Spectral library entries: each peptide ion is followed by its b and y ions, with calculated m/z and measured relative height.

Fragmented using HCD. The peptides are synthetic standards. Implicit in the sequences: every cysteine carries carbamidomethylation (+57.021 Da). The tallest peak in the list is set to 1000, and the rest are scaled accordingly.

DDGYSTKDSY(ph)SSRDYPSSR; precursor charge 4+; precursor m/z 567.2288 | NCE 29
• 175.119:20 <y1>
• 231.061:210 <b2>
• 288.083:100 <b3>
• 446.236:30 <y4>
• 527.749:50 <y9^2>
• 543.230:120 <y13^3>
• 576.912:210 <y14^3>
• 605.923:840 <y15^3>
• 609.299:60 <y5>
• 649.264:20 <y10^2>
• 660.277:230 <y16^3>
• 679.285:1000 <y17^3>
• 692.780:80 <y11^2>
• 717.627:100 <y18^3>
• 750.294:260 <y12^2>
• 814.341:80 <y13^2>
• 908.381:40 <y15^2>

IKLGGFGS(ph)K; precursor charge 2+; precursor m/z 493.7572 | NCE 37
• 147.113:600 <y1>
• 242.186:1000 <b2>
• 355.270:560 <b3>
• 575.223:70 <y5>
• 632.244:190 <y6>
• 673.403:60 <b7>
• 745.328:290 <y7>
• 873.423:70 <y8>

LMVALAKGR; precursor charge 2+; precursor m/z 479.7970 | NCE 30
• 175.119:60 <y1>
• 232.140:50 <y2>
• 245.132:560 <b2>
• 272.682:70 <y5^2>
• 308.200:150 <y6^2>
• 344.200:150 <b3>
• 357.735:460 <y7^2>
• 360.235:90 <y3>
• 415.237:90 <b4>
• 423.255:280 <y8^2>
• 431.272:340 <y4>
• 544.357:410 <y5>
• 599.359:10 <b6>
• 615.394:810 <y6>
• 714.462:1000 <y7>
• 845.503:160 <y8>

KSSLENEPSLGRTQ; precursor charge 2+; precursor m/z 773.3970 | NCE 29
• 147.076:210 <y1>
• 216.134:70 <b2>
• 303.166:40 <b3>
• 416.250:70 <b4>
• 461.247:160 <y4>
• 545.293:120 <b5>
• 574.331:40 <y5>
• 649.839:70 <b12^2>
• 659.336:50 <b6>
• 661.363:60 <y6>
• 700.362:120 <b13^2>
• 758.416:1000 <y7>
• 788.378:260 <b7>
• 887.458:180 <y8>
• 1001.501:310 <y9>
• 1085.547:50 <b10>
• 1130.544:170 <y10>
• 1243.628:40 <y11>
• 1330.660:110 <y12>
• 1417.692:130 <y13>

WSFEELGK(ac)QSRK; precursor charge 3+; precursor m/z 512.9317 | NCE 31
• 147.113:70 <y1>
• 274.119:90 <b2>
• 303.214:30 <y2>
• 344.709:40 <y5^2>
• 373.219:180 <y6^2>
• 390.246:110 <y3>
• 429.761:250 <y7^2>
• 494.283:260 <y8^2>
• 518.305:210 <y4>
• 558.804:470 <y9^2>
• 632.338:740 <y10^2>
• 675.854:1000 <y11^2>
• 679.272:10 <b5>
• 688.410:90 <y5>
• 695.841:130 <b11^2>
• 745.432:470 <y6>
• 858.516:190 <y7>
• 987.558:130 <y8>
• 1116.601:70 <y9>

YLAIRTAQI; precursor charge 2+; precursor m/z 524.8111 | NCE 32
• 132.102:60 <y1>
• 260.160:10 <y2>
• 277.155:170 <b2>
• 348.192:50 <b3>
• 588.346:90 <y5>
• 617.377:20 <b5>
• 701.430:150 <y6>
• 718.425:10 <b6>
• 772.468:1000 <y7>
• 789.462:70 <b7>
• 885.552:160 <y8>
• 917.520:110 <b8>

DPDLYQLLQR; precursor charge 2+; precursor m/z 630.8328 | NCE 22
• 175.119:180 <y1>
• 213.087:130 <b2>
• 303.178:280 <y2>
• 328.114:670 <b3>
• 410.737:30 <y6^2>
• 416.262:280 <y3>
• 441.198:600 <b4>
• 524.793:40 <y8^2>
• 529.346:290 <y4>
• 573.319:200 <y9^2>
• 604.261:320 <b5>
• 657.404:590 <y5>
• 732.320:140 <b6>
• 820.468:1000 <y6>
• 845.404:150 <b7>
• 933.552:170 <y7>
• 958.488:120 <b8>
• 1048.579:120 <y8>
• 1086.547:60 <b9>

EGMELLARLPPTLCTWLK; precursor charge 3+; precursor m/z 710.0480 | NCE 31
• 147.113:140 <y1>
• 187.071:220 <b2>
• 260.197:120 <y2>
• 318.112:130 <b3>
• 446.276:80 <y3>
• 447.154:80 <b4>
• 450.734:100 <b8^2>
• 507.276:20 <b9^2>
• 509.773:120 <y8^2>
• 547.324:80 <y4>
• 555.802:40 <b10^2>
• 558.299:810 <y9^2>
• 560.238:40 <b5>
• 673.323:20 <b6>
• 692.892:150 <y11^2>
• 707.354:160 <y5>
• 728.411:700 <y12^2>
• 784.953:1000 <y13^2>
• 820.439:120 <y6>
• 841.495:710 <y14^2>
• 900.461:130 <b8>
• 906.016:490 <y15^2>
• 921.486:140 <y7>
• 971.536:100 <y16^2>
• 1000.047:90 <y17^2>
• 1013.545:220 <b9>
• 1018.539:570 <y8>
• 1115.592:370 <y9>
• 1228.676:40 <y10>

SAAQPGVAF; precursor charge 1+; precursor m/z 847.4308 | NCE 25
• 159.076:10 <b2>
• 230.114:30 <b3>
• 358.172:80 <b4>
• 455.225:10 <b5>
• 490.266:1000 <y5>
• 512.246:20 <b6>
• 611.315:240 <b7>
• 618.325:40 <y6>
• 682.352:150 <b8>

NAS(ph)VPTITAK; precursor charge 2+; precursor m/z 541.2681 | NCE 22
• 147.113:70 <y1>
• 186.087:310 <b2>
• 218.150:30 <y2>
• 315.695:80 <y6^2>
• 319.198:120 <y3>
• 353.086:110 <b3>
• 630.382:1000 <y6>
• 729.451:150 <y7>
• 896.449:430 <y8>